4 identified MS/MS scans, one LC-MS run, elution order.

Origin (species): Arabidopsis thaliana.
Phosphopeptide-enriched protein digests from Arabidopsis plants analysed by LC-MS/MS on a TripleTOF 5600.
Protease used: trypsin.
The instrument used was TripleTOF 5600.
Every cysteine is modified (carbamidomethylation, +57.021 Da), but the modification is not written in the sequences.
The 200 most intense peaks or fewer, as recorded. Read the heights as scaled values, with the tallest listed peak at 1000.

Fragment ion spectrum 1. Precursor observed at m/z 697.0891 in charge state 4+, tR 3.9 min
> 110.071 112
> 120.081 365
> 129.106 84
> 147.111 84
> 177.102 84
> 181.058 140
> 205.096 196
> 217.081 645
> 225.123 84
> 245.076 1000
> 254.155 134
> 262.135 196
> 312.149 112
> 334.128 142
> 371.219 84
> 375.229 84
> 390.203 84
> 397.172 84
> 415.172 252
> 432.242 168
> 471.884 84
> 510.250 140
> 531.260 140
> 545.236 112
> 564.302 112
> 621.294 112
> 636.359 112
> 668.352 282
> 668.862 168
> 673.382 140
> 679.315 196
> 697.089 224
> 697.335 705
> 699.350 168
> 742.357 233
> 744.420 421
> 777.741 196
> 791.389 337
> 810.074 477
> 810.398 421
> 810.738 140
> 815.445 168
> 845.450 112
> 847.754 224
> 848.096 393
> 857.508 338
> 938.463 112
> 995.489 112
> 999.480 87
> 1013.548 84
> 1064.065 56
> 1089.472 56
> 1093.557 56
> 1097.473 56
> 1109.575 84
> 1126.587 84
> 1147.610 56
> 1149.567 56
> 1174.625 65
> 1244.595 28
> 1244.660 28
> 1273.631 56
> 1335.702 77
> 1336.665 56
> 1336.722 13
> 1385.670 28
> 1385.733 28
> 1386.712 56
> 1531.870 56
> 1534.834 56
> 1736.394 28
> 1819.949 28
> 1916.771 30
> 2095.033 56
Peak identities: y1 +K (147.111); y2 +D (262.135); y3 +I (375.229); y4 +G (432.242); y7 +AGL (673.382); y8 +A (744.420); y9 +L (857.508); y13 (1335.702); y13++ (668.352); y19 (2095.033); y22+++ +GFE (810.074); y23+++ +L (847.754); b2 +DE (245.076); b4 +LG (415.172); y13-CH4SO++ (636.359); y15-H2O++ (791.389); b4-H2O (397.172); a2 (217.081); GF-CO internal (177.102); GF internal (205.096); FEI internal (390.203); Imm-H (110.071); Imm-F (120.081); y23+++ isotope (848.096)
Matches:
- DELGFEIERPPS(+79.97)PPM(+15.99)HLAAGLGIDK: 90%

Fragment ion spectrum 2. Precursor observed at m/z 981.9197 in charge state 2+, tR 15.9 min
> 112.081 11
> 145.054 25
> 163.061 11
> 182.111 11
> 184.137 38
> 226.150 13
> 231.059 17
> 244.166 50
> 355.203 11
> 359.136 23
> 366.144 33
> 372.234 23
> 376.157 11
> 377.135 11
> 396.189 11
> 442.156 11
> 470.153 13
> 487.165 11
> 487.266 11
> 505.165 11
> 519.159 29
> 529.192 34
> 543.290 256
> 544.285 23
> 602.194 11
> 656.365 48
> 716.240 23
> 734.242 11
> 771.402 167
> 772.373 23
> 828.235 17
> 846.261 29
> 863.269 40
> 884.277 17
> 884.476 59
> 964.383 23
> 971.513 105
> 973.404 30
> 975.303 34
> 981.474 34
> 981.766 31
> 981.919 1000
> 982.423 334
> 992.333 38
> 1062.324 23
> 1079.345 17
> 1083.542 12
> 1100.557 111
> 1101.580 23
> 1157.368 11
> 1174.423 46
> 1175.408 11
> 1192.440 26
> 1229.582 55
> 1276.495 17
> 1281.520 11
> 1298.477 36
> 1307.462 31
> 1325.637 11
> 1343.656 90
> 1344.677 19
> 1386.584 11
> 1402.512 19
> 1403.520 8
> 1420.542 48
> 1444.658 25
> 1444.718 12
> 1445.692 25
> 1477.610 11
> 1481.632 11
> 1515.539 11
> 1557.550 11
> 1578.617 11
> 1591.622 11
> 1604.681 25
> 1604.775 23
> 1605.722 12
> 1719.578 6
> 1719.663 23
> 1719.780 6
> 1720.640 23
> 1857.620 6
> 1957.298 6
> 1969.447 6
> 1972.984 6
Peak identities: y2 +PK (244.166); y5 +GNQ (543.290); y6 +I (656.365); y7 +D (771.402); y8 +I (884.476); y9 +S (971.513); y10 +E (1100.557); y11 +E (1229.582); y12 +N (1343.656); y13 +T (1444.718); b2 +DD (231.059); b4 +QC (519.159); b6 +TN (734.242); b7 +E (863.269); b8 +E (992.333); b9 +S (1079.345); b10 +I (1192.440); b11 +D (1307.462); b12 +I (1420.542); b14 +GN (1591.622); b15 +Q (1719.663); y3-NH3 (355.203); y10-NH3 (1083.542); y12-H2O (1325.637); b5-H2O (602.194); b6-H2O (716.240); b7-NH3 (846.261); b8-NH3 (975.303); b9-NH3 (1062.324); b10-H2O (1174.423); b10-NH3 (1175.408); parent-NH3++ (973.404); parent++ (981.919); parent++ isotope (982.423)
Matches:
- DDQCTNEESIDIGNQPK: 99%

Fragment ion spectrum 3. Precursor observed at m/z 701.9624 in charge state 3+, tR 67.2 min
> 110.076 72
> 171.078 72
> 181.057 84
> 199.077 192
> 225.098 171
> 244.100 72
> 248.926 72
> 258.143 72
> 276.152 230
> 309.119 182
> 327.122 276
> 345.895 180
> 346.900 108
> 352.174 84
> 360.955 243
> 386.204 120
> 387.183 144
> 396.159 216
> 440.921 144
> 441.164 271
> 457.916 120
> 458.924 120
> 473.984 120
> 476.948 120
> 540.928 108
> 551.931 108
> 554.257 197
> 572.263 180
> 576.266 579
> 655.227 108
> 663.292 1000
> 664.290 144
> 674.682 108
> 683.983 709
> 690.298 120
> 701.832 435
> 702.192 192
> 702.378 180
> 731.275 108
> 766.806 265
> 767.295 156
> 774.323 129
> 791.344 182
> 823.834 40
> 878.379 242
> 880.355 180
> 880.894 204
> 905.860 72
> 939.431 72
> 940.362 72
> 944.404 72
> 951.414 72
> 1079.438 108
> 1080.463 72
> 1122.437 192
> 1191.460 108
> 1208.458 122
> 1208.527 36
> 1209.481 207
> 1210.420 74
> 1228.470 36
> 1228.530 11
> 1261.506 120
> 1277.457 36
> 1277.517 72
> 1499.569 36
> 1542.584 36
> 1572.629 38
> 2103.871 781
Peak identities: y2 +EK (276.152); y5 +GDQ (576.266); y6 +S (663.292); y7 +Q (791.344); y8 +S (878.379); y10 +DE (1122.437); y11 +S (1209.481); y13++ +DH (731.275); y14++ +A (766.806); y16++ +NL (880.355); y17++ +Q (944.404); b5 (572.263); y2-H2O (258.143); y3-H2O (386.204); y3-NH3 (387.183); y7-NH3 (774.323); y11-H2O (1191.460); b3-H2O (327.122); b4-H2O (441.164); b5-H2O (554.257); b10-H2O (1079.438); b11-H2O (1208.458); b17-H2O++ (905.860); HS internal (225.098); y6 isotope (664.290)
Matches:
- ESQNLADHSDESQSGDQEK: 99%

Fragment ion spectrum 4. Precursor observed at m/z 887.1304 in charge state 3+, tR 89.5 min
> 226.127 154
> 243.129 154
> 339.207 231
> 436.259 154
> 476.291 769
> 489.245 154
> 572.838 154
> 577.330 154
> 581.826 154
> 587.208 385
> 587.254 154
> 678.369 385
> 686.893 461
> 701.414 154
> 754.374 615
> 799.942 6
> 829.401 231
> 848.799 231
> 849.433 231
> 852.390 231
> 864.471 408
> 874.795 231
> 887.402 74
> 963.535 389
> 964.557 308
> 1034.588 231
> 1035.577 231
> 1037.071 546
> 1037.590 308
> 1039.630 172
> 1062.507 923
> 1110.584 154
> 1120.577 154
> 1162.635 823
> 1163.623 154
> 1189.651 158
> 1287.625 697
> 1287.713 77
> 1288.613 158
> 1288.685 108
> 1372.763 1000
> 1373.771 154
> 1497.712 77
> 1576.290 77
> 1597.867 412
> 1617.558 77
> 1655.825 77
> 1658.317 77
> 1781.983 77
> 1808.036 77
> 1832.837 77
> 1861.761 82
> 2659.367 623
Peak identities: y5 (577.330); y6 +T (678.369); y8 +VS (864.471); y9 +V (963.535); y10 +A (1034.588); y11 +Q (1162.635); y11++ (581.826); y13 +PI (1372.763); y13++ (686.893); y15 +PQ (1597.867); y17 +PL (1808.036); y20++ +PPA (1037.071); b10 (1062.507); b12 +PQ (1287.625); b5-H3PO4 (489.245); b8-H3PO4 (754.374); b12-H3PO4 (1189.651); LPQ internal (339.207); PLPQ internal (436.259); PPAPL internal (476.291); y13 isotope (1373.771)
Matches:
- S(+79.97)PPPQPPAPLPQPIQAVVSTLDTTK: 90%